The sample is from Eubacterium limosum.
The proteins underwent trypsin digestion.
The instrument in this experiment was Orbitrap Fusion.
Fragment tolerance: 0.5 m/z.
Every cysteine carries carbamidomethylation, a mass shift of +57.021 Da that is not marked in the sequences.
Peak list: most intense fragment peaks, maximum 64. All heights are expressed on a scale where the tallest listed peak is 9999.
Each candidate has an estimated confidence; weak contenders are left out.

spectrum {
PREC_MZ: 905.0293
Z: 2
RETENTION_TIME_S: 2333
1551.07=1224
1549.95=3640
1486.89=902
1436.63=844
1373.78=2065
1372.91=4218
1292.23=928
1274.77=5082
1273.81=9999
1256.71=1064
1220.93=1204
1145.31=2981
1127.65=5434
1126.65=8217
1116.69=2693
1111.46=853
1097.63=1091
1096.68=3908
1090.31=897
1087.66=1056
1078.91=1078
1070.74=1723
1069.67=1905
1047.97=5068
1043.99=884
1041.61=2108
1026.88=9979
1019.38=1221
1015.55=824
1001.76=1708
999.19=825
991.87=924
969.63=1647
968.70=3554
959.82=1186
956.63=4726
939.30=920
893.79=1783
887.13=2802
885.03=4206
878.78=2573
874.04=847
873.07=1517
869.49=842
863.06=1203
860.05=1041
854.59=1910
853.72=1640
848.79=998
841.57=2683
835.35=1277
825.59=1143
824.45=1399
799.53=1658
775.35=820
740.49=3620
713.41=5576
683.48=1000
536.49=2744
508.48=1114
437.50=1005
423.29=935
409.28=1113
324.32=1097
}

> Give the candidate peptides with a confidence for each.
IPILVFGLDQPENILK
How sure: very high
Alternative assignments: none close

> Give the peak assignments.
| m/z | ion |
|---|---|
| 1273.81 | y11 |
| 1126.65 | y10 |
| 713.41 | y6 |
| 1127.65 | y10 isotope |
| 1274.77 | y11 isotope |
| 956.63 | y8 |
| 1372.91 | y12 |
| 1096.68 | b10 |
| 1549.95 | b14 |
| 740.49 | b7 |
| 968.70 | b9 |
| 536.49 | b5 |
| 841.57 | y7 |
| 1373.78 | y12 isotope |
| 1069.67 | y9 |
| 969.63 | b9 isotope |
| 853.72 | b8 |
| 824.45 | y7-NH3 |
| 1551.07 | b14 isotope |
| 508.48 | a5 |
| 324.32 | b3 |
| 1097.63 | b10 isotope |
| 1256.71 | y11-NH3 |
| 437.50 | b4 |
| 683.48 | b6 |
| 848.79 | y15++ |

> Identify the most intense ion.
The identity of the m/z 1273.81 peak is y11: the last 11 residues (FGLDQPENILK), charge 1+.